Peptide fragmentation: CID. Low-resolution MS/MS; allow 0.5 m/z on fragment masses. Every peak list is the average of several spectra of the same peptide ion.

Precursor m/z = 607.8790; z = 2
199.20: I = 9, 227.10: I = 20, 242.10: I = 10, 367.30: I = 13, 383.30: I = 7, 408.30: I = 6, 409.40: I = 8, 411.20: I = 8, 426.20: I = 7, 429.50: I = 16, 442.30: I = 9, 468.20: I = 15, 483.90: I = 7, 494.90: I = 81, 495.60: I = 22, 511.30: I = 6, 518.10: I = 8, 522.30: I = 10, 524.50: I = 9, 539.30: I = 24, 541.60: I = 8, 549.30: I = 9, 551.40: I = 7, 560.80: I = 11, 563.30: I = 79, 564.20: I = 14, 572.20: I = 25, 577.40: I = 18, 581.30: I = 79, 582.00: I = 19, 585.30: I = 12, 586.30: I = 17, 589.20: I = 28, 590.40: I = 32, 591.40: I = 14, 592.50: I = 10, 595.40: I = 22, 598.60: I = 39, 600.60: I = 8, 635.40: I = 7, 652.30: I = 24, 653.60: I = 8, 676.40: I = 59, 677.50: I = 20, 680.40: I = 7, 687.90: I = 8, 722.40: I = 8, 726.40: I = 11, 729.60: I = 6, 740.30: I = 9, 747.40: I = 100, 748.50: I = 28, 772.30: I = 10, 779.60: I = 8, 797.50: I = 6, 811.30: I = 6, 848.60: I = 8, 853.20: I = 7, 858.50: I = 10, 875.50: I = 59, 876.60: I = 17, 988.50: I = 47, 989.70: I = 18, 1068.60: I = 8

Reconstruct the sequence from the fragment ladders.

The precursor ion at m/z 607.8790 carries charge 2+, so its neutral mass is 1213.743 Da.

Here is the y series, read from the C-terminus and starting from water plus a proton (19.018):
y 563.30: +544.28 = an unassigned stretch
y 676.40: +113.10 = L/I
y 747.40: +71.00 = A
y 875.50: +128.10 = K/Q
y 988.50: +113.00 = L/I
Mass difference, last y ion to MH+: 226.25 = a gap that may be E + P, or L/I + L/I (this step gives no order)

The b ions, taken from the N-terminus, build up from a proton (1.007):
b2 227.10: +226.09 = a gap that may be E + P, or L/I + L/I (this step gives no order)
b4 468.20: +241.10 = a gap that may be K/Q + L/I (this step gives no order)
b5 539.30: +71.10 = A
b6 652.30: +113.00 = L/I
b8 848.60: +196.30 = a gap that may be P + V (this step gives no order)
b10 1068.60: +220.00 = a gap that may be G + Y (this step gives no order)
Step from the final b ion to the whole peptide (MH+ - H2O): 128.14 = K/Q

Together the steps give <226.09>L(K/Q)AL<196.30><220.00>(K/Q), with each open stretch written as its mass. L is written for L/I.

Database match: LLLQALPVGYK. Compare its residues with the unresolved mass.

The gap of 226.09 is LL, calculated 226.168.
The gap of 196.30 is PV, calculated 196.121.
The gap of 220.00 is GY, calculated 220.085.
Total: 1213.743 Da calculated, 1213.743 Da from the precursor.

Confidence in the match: confident
Annotated peaks: {"a2": 199.20, "b2": 227.10, "b4": 468.20, "y9 2+": 494.90, "a5": 511.30, "b5-NH3": 522.30, "b5": 539.30, "y10 2+": 551.40, "y5": 563.30, "y5 isotope": 564.20, "precursor-H2O 2+": 598.60, "b6-NH3": 635.40, "b6": 652.30, "y6": 676.40, "y6 isotope": 677.50, "y7": 747.40, "y7 isotope": 748.50, "b8": 848.60, "y8": 875.50, "y8 isotope": 876.60, "y9": 988.50, "b10": 1068.60}